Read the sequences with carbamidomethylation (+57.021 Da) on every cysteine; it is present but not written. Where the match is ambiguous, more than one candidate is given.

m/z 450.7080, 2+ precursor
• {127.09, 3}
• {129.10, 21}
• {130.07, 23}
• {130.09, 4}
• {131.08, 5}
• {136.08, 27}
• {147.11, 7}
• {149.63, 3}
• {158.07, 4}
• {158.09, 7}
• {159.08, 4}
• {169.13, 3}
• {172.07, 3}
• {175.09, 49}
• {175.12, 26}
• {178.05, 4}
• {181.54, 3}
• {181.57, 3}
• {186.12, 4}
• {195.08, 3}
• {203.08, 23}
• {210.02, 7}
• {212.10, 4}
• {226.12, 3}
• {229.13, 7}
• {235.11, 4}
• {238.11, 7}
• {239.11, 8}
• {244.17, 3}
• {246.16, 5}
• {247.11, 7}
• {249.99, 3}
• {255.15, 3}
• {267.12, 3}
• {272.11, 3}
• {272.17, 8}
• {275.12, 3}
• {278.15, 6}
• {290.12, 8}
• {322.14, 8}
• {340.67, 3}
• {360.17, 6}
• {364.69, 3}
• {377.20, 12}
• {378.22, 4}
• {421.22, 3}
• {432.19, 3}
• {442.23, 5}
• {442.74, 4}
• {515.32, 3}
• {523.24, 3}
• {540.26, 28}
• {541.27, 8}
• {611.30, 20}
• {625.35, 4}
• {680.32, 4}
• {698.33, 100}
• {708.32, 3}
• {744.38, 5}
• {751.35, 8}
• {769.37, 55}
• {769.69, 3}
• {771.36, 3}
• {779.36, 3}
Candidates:
* MASYLCR, 0.30
* MAYSLCR, 0.25
* anything else, 0.45
Observed mass: 899.401 Da
Peak annotations under the best match:
int AS-CO	131.08
imm(Y)	136.08
y1-NH3	158.09
int AS	159.08
a2	175.09
y1	175.12
b2	203.08
b3-H2O	272.11
b3	290.12
int ASY	322.14
y5-H2O^2	340.67
y4	611.30
y5-H2O	680.32
y5	698.33
y6	769.37

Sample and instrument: The sample originates from Homo sapiens. Enzyme: trypsin. The instrument in this experiment was Orbitrap Eclipse; ions were fragmented by HCD.